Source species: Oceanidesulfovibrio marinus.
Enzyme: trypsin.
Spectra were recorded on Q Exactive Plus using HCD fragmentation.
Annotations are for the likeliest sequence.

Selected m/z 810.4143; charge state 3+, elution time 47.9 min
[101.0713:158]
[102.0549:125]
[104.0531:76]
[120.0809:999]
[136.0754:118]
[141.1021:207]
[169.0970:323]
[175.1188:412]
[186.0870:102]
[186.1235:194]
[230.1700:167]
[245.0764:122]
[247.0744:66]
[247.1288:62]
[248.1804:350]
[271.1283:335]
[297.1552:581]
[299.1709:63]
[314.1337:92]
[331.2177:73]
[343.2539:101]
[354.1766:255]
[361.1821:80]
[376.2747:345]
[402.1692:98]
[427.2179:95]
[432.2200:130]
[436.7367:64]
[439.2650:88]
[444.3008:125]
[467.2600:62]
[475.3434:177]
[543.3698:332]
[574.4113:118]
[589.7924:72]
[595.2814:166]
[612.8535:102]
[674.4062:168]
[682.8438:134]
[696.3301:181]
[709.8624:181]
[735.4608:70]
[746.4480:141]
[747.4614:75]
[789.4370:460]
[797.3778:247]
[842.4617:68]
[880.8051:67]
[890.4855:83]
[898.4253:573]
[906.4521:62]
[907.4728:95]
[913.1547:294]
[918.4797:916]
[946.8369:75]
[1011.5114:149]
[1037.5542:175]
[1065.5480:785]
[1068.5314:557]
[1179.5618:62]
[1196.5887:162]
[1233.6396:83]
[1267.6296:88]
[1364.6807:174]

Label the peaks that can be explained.
175.1188 y1+ +R | 361.1821 y3+ +AD | 432.2200 y4+ +A | 595.2814 y5+ +Y | 696.3301 y6+ +T | 797.3778 y7+ +T | 898.4253 y8+ +T | 1011.5114 y9+ +I | 1068.5314 y10+ +G | 1196.5887 y11+ +Q | 1267.6296 y12+ +A | 1364.6807 y13+ +P | 682.8438 y13++ | 331.2177 b1+ +(tmt)-T | 444.3008 b2+ +L | 543.3698 b3+ +V | 674.4062 b4+ +M | 789.4370 b5+ +D | 918.4797 b6+ +E | 1065.5480 b7+ +F | 1233.6396 b9+ +PA | 1179.5618 y11-NH3+ | 589.7924 y11-H2O++ | 890.4855 a6+ | 1037.5542 a7+ | 141.1021 PA-CO internal | 169.0970 PA internal | 186.0870 QG internal | 245.0764 DE internal | 247.0744 MD internal | 297.1552 PAQ internal | 299.1709 QGI internal | 354.1766 PAQG internal | 467.2600 PAQGI internal | 101.0713 immonium Q | 102.0549 immonium E | 104.0531 immonium M | 120.0809 immonium F | 136.0754 immonium Y | 230.1700 cleaved tag

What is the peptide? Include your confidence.
(tmt)-TLVMDEFPAQGITTTYAADR, probability 0.99

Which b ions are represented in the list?
b1, b2, b3, b4, b5, b6, b7 and b9.